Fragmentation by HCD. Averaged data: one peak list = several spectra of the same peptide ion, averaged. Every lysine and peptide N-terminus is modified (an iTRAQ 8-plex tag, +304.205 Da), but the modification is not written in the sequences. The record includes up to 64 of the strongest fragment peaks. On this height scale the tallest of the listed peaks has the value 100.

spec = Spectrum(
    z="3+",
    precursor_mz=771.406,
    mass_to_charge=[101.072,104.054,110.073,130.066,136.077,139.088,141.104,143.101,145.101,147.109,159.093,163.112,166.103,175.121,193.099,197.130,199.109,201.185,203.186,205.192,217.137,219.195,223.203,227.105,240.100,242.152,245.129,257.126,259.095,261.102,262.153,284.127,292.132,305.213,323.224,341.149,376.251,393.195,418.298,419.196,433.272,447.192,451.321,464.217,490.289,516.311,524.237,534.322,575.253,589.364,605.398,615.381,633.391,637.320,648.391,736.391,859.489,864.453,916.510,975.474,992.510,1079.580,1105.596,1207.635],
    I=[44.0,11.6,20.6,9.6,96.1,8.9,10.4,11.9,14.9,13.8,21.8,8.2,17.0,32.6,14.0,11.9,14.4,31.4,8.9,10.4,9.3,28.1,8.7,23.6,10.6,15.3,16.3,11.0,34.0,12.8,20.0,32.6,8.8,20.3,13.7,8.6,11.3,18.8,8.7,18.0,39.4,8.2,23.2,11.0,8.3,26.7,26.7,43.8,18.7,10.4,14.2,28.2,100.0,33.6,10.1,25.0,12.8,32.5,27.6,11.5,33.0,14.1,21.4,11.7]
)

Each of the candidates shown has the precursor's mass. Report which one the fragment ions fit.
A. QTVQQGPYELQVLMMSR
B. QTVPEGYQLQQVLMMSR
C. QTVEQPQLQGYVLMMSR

B

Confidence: 0.99
Identified fragments:
b3: 633.391
immonium Y: 136.077
immonium Q: 101.072
b2: 534.322
b1: 433.272
y5: 637.320
y8: 992.510
y1: 175.121
PEG internal: 284.127
y7: 864.453
b3-H2O: 615.381
b6: 916.510
b2-H2O: 516.311
y4: 524.237
y6: 736.391
PE internal: 227.105
y9: 1105.596
whole tag: 305.213
y2: 262.153
y3: 393.195
PEGYQ internal: 575.253
y2-NH3: 245.129
QL internal: 242.152
PE-CO internal: 199.109
a3: 605.398
b7: 1079.580
b5: 859.489
VP internal: 197.130
b8: 1207.635
immonium M: 104.054
y8-NH3: 975.474
QQ internal: 257.126
YQ internal: 292.132
PEGY internal: 447.192